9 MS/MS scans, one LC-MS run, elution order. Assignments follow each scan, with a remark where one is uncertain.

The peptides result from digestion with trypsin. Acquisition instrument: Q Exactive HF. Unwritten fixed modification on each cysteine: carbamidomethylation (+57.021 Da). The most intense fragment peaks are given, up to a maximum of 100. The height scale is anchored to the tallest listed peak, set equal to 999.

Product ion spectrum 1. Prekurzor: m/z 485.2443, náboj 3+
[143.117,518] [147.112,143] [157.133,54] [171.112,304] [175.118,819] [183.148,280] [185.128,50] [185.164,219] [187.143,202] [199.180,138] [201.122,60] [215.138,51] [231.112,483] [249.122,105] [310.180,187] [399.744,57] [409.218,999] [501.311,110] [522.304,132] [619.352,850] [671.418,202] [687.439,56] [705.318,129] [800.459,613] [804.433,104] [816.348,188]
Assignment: EFDEKGQPISFR at M+1
P(correct): 0.90
Monoisotopic mass: 1451.7045 Da | Matched intensity: 49%
Peak identities: 175.118 y1; 201.122 int IS; 249.122 a2; 310.180 y5++; 409.218 y3; 522.304 y4; 619.352 y5; 804.433 y7; 816.348 b7-H2O

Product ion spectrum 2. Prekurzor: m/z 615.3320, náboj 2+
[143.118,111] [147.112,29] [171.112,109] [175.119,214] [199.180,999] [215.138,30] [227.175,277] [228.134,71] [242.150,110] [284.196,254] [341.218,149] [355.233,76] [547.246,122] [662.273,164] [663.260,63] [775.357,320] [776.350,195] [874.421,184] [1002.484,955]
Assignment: IGAIVDDLAEGR at M+1
P(correct): 0.90
Monoisotopic mass: 1227.6459 Da | Matched intensity: 34%
Peak identities: 143.118 a2; 171.112 b2; 175.119 y1; 242.150 b3; 284.196 int AIV; 341.218 int GAIV; 355.233 b4; 775.357 y7; 874.421 y8

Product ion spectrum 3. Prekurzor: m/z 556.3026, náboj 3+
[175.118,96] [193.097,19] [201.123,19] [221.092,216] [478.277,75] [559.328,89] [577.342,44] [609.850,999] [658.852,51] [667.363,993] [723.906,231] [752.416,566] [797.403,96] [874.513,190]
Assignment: YGIDTSRPTVVFVGR
P(correct): 0.99
Monoisotopic mass: 1665.8839 Da | Matched intensity: 97% | Specificity: one end was not made by the enzyme
Peak identities: 175.118 y1; 193.097 a2; 201.123 int TV; 221.092 b2; 478.277 y4; 559.328 y10++; 577.342 y5; 609.850 y11++; 658.852 y12-NH3++; 667.363 y12++; 723.906 y13++; 752.416 y14++; 874.513 y8

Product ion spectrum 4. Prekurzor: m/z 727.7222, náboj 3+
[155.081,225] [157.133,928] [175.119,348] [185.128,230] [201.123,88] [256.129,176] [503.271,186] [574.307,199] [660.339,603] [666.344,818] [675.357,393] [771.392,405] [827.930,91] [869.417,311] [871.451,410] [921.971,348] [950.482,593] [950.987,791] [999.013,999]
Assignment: AIPGVSIIRPADANETAAAWR at M+2
P(correct): 0.90
Monoisotopic mass: 2178.1546 Da | Matched intensity: 39%
Peak identities: 157.133 a2; 175.119 y1; 185.128 b2; 503.271 y4; 574.307 y5; 675.357 y6; 771.392 y14++; 827.930 y15++; 871.451 y16++

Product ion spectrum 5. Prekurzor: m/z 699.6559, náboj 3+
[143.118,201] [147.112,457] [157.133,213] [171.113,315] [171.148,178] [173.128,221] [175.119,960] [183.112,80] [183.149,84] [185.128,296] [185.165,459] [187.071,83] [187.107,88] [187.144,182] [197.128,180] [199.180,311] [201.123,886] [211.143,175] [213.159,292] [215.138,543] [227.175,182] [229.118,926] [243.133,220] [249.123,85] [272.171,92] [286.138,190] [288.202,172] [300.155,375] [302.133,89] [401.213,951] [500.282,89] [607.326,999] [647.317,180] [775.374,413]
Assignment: SDVYEVDDDGLLQM(+15.99)VPER at M+1
P(correct): 0.90
Monoisotopic mass: 2094.9416 Da | Matched intensity: 26%
Peak identities: 175.119 y1; 286.138 int DGL; 302.133 b3; 401.213 y3; 500.282 y4; 647.317 y5; 775.374 y6

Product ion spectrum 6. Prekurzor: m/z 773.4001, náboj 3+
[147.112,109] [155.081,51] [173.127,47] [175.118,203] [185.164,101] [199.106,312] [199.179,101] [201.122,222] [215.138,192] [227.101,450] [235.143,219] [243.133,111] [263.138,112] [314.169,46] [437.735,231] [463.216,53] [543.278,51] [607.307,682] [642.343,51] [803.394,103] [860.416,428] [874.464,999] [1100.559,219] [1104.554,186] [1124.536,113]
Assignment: VYEAIVKGEDIPEPGIPESFK at M+1
P(correct): 0.90
Monoisotopic mass: 2316.1889 Da | Matched intensity: 68%
Peak identities: 147.112 y1; 155.081 int PG; 199.106 int PE-CO; 227.101 int PE; 235.143 a2; 263.138 b2; 314.169 int EAI; 437.735 y8++; 463.216 b4; 607.307 y5; 874.464 y8; 1100.559 y10; 1104.554 b10

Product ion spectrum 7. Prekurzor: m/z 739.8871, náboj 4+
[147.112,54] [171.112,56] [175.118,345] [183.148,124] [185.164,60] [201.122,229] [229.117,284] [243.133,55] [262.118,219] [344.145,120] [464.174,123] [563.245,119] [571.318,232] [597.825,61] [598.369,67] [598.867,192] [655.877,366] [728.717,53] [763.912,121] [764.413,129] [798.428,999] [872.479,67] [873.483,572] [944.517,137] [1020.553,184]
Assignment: SDFNVPLDADKNITDDGRIQAALPTLR at M+1
P(correct): 0.55
Peak identities: 175.118 y1; 201.122 int LD-CO; 229.117 int LD; 262.118 int FN; 464.174 b4; 563.245 b5; 598.369 y11++; 598.867 y11++ M+1; 655.877 y12++; 763.912 y14++; 764.413 y14++ M+1; 798.428 y22+++

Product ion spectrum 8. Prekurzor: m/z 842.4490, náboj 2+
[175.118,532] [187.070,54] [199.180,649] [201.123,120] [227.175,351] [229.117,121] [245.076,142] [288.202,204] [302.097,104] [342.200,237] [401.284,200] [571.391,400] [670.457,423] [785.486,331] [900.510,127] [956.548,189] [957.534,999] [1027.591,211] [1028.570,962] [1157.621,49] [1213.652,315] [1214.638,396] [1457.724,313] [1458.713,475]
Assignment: LLDQGQ(+0.98)AGDN(+0.98)IGVLLR
P(correct): 0.95
Lower-ranked matches: LLDQ(+0.98)GQAGDN(+0.98)IGVLLR (confidence 0.05)
Same sequence; the site is what is uncertain.
Monoisotopic mass: 1682.8839 Da | Matched intensity: 77%
Peak identities (top candidate): 175.118 y1; 187.070 int GQ(+0.98); 199.180 a2; 201.123 int LD-CO; 227.175 b2; 229.117 int LD; 288.202 y2; 342.200 b3; 401.284 y3; 670.457 y6; 785.486 y7; 900.510 y8; 957.534 y9; 1028.570 y10; 1157.621 y11; 1214.638 y12; 1457.724 y14

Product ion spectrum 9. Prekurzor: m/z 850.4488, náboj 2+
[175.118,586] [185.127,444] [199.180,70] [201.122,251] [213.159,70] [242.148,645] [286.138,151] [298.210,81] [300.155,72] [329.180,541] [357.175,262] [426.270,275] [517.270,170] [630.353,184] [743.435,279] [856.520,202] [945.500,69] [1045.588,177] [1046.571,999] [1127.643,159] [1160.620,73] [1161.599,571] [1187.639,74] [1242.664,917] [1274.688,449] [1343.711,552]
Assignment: AN(+0.98)GLTDGDVLLLENVR
P(correct): 0.90
Monoisotopic mass: 1698.8788 Da | Matched intensity: 48%
Peak identities: 175.118 y1; 286.138 int N(+0.98)GL; 329.180 a4; 357.175 b4; 517.270 y4; 630.353 y5; 743.435 y6; 856.520 y7; 1127.643 y10; 1242.664 y11; 1343.711 y12